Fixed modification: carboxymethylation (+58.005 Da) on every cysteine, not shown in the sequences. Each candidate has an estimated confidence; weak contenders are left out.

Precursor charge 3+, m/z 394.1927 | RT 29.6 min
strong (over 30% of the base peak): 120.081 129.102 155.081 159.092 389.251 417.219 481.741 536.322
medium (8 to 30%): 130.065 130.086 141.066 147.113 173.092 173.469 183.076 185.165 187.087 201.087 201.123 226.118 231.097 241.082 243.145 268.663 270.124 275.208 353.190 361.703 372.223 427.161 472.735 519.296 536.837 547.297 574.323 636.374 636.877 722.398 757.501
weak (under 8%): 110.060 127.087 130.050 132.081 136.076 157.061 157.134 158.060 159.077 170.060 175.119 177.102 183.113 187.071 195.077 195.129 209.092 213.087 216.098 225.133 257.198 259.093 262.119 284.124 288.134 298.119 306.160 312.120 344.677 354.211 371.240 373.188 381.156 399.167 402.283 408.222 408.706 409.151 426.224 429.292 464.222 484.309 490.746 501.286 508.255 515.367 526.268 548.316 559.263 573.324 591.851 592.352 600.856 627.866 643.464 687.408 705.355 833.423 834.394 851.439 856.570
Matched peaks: 147.11 y1 +K, 275.21 y2 +K, 389.25 y3 +N, 195.13 y3(2+), 536.32 y4 +F, 268.66 y4(2+), 722.40 y5 +W, 361.70 y5(2+), 851.44 y6 +E, 426.22 y6(2+), 490.75 y7(2+) +E, 526.27 y8(2+) +A, 201.09 b2 +EA, 129.10 y1-H2O, 130.09 y1-NH3, 257.20 y2-H2O, 371.24 y3-H2O, 372.22 y3-NH3, 519.30 y4-NH3, 353.19 y5-NH3(2+), 833.42 y6-H2O, 417.22 y6-H2O(2+), 481.74 y7-H2O(2+), 183.08 b2-H2O, 312.12 b3-H2O, 173.09 a2, 231.10 internal-EE-CO, 241.08 internal-EE-H2O, 243.15 internal-NK, 259.09 internal-EE, 262.12 internal-FN, 120.08 F immonium, 159.09 W immonium
ID: EAEEWFNKK (confidence 0.99)
Mods: none | Elemental formula: C54H77N13O17 | Theoretical neutral mass: 1179.5560 Da | Intensity explained: 55% | Bonds covered: 8 of 8 | Measured neutral mass: 1179.556 Da | Stretches of unproven order: none

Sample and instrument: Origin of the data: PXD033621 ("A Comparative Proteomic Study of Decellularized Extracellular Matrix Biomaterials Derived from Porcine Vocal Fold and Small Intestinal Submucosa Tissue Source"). Derived from Sus scrofa. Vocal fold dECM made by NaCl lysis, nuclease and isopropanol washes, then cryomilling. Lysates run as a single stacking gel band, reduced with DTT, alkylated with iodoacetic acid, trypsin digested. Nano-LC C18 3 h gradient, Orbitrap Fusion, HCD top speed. Experimental condition: material: vocal fold; treatment: native (not decellularized). The proteins underwent trypsin digestion. Acquired on Orbitrap Fusion.